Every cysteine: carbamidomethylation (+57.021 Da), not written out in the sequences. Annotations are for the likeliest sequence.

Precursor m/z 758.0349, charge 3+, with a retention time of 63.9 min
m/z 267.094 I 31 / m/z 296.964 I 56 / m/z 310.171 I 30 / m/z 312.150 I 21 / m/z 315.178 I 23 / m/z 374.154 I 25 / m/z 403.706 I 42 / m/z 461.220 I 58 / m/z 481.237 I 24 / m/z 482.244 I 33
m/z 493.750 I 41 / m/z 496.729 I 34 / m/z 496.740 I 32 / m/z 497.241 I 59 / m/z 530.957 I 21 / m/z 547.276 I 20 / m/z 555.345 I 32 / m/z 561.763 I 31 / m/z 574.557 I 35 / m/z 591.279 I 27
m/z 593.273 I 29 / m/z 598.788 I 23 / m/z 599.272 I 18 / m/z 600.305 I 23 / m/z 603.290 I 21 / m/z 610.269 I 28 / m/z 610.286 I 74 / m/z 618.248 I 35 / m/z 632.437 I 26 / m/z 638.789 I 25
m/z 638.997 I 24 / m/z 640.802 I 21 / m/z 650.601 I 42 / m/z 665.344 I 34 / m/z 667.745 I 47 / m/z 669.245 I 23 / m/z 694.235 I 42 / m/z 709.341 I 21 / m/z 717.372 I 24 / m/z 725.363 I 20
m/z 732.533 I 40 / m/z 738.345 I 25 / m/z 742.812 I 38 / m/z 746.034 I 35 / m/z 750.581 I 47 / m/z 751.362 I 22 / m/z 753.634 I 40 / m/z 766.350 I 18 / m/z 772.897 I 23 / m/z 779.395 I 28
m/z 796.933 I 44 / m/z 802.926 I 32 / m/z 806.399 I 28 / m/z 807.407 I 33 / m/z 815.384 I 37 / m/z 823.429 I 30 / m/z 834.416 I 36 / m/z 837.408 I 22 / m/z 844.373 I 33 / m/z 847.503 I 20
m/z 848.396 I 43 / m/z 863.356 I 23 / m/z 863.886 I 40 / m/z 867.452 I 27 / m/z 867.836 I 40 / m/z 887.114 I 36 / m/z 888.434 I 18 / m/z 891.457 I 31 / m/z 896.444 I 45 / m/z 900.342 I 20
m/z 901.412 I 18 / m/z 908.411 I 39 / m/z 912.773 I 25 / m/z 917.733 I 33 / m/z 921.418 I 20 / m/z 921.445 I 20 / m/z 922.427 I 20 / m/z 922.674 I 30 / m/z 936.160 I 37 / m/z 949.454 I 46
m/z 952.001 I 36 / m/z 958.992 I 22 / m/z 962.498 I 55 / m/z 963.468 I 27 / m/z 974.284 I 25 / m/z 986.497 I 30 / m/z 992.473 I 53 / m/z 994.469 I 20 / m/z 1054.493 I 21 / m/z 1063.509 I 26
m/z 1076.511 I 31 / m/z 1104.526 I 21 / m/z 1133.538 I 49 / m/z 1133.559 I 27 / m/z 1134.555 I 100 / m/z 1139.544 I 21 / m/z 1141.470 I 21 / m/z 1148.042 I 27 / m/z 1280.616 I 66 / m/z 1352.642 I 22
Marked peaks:
mz,ion
310.171,y2
1076.511,y8
1133.559,y9
1280.616,y10
640.802,y10(2+)
896.444,y15(2+)
481.237,b4
610.286,b5
806.399,b7
403.706,b7(2+)
921.418,b8
461.220,b8(2+)
992.473,b9
496.740,b9(2+)
1139.544,b10
598.788,b11(2+)
1063.509,b18(2+)
994.469,y17-H2O(2+)
1054.493,b18-H2O(2+)
922.427,b8 isotope
ID: HELTEPVDAFGDFIDIYYK
Chance of being right: 98%
Other candidates: none in contention
Monoisotopic mass: 2271.0736 Da | Precursor mass error: +4.1 ppm | Intensity explained: 21% | Backbone bonds with an ion: 9 of 18 | Source protein: Transcription elongation factor Elf1 like protein (NEF87_002200, A0ABY6HQY0) | Species: Candidatus Lokiarchaeum | Residues whose order the peaks leave open: H1-T4, P6-V7, D12-Y17

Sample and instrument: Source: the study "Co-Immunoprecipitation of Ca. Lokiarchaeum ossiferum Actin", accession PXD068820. The specimen is from Candidatus Lokiarchaeum ossiferum. Sample details: material: formaldehyde-crosslinked cell lysate; treatment: anti-Lokiactin antibody pull-down; extract: immunoprecipitation, on-bead digest. Cleaved with trypsin. MS instrument: timsTOF HT.